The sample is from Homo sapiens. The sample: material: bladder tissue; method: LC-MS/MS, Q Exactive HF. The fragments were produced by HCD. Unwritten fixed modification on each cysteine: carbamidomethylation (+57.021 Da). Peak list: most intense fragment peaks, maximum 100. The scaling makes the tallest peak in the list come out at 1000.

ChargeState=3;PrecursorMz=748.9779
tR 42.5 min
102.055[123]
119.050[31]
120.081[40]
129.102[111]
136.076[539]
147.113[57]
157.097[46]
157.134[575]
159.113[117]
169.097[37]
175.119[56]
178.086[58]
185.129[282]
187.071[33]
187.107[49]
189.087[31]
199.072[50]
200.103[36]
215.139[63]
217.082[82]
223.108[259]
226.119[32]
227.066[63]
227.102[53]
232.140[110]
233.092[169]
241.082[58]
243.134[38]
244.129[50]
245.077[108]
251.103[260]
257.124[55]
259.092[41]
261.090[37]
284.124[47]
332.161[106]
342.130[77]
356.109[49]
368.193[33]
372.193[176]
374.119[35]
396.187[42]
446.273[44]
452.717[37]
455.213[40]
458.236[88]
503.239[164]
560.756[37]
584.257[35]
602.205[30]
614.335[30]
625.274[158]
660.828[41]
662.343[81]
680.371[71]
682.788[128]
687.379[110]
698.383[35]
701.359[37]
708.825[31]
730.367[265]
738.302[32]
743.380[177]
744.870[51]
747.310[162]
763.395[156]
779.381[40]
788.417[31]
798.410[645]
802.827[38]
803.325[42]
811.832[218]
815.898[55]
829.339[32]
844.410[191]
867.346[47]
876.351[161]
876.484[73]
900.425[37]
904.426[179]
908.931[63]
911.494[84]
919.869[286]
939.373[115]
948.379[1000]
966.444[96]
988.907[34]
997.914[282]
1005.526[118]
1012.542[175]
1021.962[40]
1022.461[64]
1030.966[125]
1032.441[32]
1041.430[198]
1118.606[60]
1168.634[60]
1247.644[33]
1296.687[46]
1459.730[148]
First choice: YSVGSEEEDEDFDERPEGR
Reliability: 99%
Other possibilities: none in contention
Modified residues: none
Monoisotopic mass: 2243.9091 Da
Error: +1.2 ppm
Protein: Chromodomain-helicase-DNA-binding protein 3 (CHD3, Q12873)
Position in protein: 1363-1381
Taxon: Homo sapiens
Measured neutral mass: 2243.912 Da
Matched peaks: 102.055 -> immonium E; 120.081 -> immonium F; 129.102 -> int. VG-CO; 136.076 -> immonium Y; 157.097 -> int. VG; 159.113 -> int. SV-CO; 169.097 -> int. SV-H2O; 175.119 -> y1; 187.071 -> int. EG; 187.107 -> int. SV; 189.087 -> int. SE-CO; 199.072 -> int. SE-H2O; 217.082 -> int. SE; 223.108 -> a2; 226.119 -> int. SVG-H2O; 227.066 -> int. ED-H2O; 227.102 -> int. PE; 232.140 -> y2; 233.092 -> b2-H2O; 241.082 -> int. EE-H2O; 244.129 -> int. SVG; 245.077 -> int. ED; 251.103 -> b2; 259.092 -> int. EE; 284.124 -> int. PEG; 332.161 -> b3-H2O; 356.109 -> int. EED-H2O; 372.193 -> y6++; 374.119 -> int. EED; 458.236 -> y4; 503.239 -> y8++; 560.756 -> y9++; 614.335 -> y5; 625.274 -> y10++; 682.788 -> y11++; 738.302 -> y12-H2O++; 743.380 -> y6; 747.310 -> y12++; 802.827 -> y13-H2O++; 803.325 -> y13-NH3++; 811.832 -> y13++; 867.346 -> y14-H2O++; 876.351 -> y14++; 919.869 -> y15++; 939.373 -> y16-H2O++; 948.379 -> y16++; 988.907 -> y17-H2O++; 997.914 -> y17++; 1041.430 -> y18++
Likely also present: AQGAGVTLPPTPSGSR [z=2] - 200.103 -> b2; 257.124 -> b3; 698.383 -> b8; 701.359 -> y7; 798.410 -> y8; 911.494 -> y9; 1012.542 -> y10; 1168.634 -> y12; 1296.687 -> y14